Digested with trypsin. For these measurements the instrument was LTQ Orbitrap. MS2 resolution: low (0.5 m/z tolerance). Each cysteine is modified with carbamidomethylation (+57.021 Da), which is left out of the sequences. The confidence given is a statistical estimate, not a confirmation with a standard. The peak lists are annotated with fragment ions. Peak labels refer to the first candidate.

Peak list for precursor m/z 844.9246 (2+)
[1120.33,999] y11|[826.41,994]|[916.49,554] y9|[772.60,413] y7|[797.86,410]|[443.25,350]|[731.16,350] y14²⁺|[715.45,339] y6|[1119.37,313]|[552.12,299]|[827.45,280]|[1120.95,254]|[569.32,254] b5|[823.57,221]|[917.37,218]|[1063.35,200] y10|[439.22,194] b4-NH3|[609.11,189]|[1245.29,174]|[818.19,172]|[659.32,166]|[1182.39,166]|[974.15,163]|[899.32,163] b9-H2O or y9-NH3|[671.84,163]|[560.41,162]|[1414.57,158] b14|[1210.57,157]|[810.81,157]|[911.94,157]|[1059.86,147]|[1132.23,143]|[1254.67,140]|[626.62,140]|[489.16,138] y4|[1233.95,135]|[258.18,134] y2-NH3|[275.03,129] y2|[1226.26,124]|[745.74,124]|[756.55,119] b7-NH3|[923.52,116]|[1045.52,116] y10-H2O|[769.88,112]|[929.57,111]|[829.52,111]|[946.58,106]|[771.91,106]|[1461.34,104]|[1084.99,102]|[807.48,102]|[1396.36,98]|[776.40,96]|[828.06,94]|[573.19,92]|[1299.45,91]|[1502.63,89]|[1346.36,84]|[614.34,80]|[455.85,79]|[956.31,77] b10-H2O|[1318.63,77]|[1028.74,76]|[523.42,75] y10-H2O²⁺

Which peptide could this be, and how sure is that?
QVDLIGFGSGPEVDQK, 99%

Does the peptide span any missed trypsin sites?
None were missed.

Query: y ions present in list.
y2, y4, y6, y7, y9, y10, y11 and y14.

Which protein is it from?
Leucine aminopeptidase 2, chloroplastic (Os02g0794700, Q6K669), residues 255 to 270.

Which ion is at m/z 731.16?
Peak at m/z 731.16, assigned y14²⁺: the last 14 residues (DLIGFGSGPEVDQK), charge 2+.